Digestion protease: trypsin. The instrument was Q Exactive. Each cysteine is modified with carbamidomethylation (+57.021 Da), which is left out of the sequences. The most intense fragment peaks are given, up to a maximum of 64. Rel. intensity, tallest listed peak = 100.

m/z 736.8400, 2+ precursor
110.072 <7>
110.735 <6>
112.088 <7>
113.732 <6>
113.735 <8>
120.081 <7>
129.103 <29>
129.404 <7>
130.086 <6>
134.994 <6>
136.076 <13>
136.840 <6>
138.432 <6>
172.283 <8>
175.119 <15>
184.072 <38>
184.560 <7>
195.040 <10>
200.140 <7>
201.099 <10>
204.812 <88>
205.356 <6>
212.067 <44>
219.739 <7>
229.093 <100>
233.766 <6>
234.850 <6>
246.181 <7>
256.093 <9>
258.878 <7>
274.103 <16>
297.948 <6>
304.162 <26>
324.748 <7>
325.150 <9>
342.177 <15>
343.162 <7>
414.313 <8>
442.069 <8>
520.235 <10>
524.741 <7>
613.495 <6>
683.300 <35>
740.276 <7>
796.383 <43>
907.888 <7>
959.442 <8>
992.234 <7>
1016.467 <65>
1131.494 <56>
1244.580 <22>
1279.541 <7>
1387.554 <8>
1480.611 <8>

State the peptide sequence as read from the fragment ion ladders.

Precursor at m/z 736.8400 and 2+, hence neutral mass 1471.665 Da.

y-ion ladder, read starting at the C-terminus, from H2O plus a proton (19.018):
y1 175.119: +156.101 = R
y2 304.162: +129.043 = E
y4 520.235: +216.073 = a gap, perhaps D + T, or E + S
y5 683.300: +163.065 = Y
y6 796.383: +113.083 = L/I
y7 959.442: +163.059 = Y
y8 1016.467: +57.025 = G
y9 1131.494: +115.027 = D
y10 1244.580: +113.086 = L/I
Spacing between the final y ion and MH+: 228.09 = a gap, perhaps D + L/I, or E + V, or M + P, or N + N

b ladder from the N-terminus, baseline proton = 1.007:
b2 229.093: +228.086 = a gap, perhaps M + P, or N + N
b3 342.177: +113.084 = L/I

Partial sequence: {228.086}LDGYLY{216.073}ER. I and L are not distinguished.

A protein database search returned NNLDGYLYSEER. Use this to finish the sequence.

NN weighs 228.086, for the gap of 228.086.
SE weighs 216.075, for the gap of 216.073.
Calculated mass 1471.658 Da; observed 1471.665 Da.

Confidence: confident, 99%
Interpreted peaks: [(112.09, "R-NH3 immonium"), (136.08, "Y immonium"), (175.12, "y1"), (201.10, "a2"), (212.07, "b2-NH3"), (229.09, "b2"), (304.16, "y2"), (325.15, "b3-NH3"), (342.18, "b3"), (343.16, "int. NLD"), (520.24, "y4"), (683.30, "y5"), (796.38, "y6"), (959.44, "y7"), (1016.47, "y8"), (1131.49, "y9"), (1244.58, "y10")]